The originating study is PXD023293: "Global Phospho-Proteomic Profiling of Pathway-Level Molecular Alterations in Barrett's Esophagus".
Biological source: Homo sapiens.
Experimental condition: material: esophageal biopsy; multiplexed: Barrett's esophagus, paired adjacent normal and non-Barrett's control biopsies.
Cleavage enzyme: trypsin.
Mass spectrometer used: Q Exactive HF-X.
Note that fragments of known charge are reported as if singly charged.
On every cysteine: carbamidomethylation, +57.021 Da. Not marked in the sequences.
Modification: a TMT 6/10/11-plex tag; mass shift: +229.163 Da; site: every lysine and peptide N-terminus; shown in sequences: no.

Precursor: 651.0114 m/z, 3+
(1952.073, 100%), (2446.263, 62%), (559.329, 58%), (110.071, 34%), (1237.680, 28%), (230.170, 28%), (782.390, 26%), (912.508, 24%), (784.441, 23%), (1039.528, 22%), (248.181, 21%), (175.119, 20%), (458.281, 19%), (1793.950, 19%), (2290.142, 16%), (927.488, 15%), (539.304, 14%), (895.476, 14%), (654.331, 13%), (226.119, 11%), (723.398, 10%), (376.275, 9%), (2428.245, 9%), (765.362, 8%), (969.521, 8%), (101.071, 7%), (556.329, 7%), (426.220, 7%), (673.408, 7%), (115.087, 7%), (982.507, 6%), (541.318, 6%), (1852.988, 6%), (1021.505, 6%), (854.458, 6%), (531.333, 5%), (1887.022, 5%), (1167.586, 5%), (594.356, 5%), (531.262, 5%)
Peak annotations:
Q immonium	101.071
H immonium	110.071
y1	175.119
internal PQ	226.119
cleaved tag	230.170
y3	426.220
b2	458.281
a3	531.333
y4	539.304
b3-H2O	541.318
b3	559.329
y5	654.331
y6-NH3	765.362
y6	782.390
b5	784.441
y7	895.476
b7	969.521
y8	982.507
y9	1039.528
y10	1167.586
ID: IDTPQQGSIQDINHR
Confidence: secure
Mods: only the fixed ones
Molecular formula: C79[13C]4H136N25[15N]O28
Error: +0.1 ppm
Intensity explained: 48%
Bonds covered: 11 of 14
Protein match: Interleukin-36 alpha (IL36A, Q9UHA7)
Precursor neutral mass: 1950.012 Da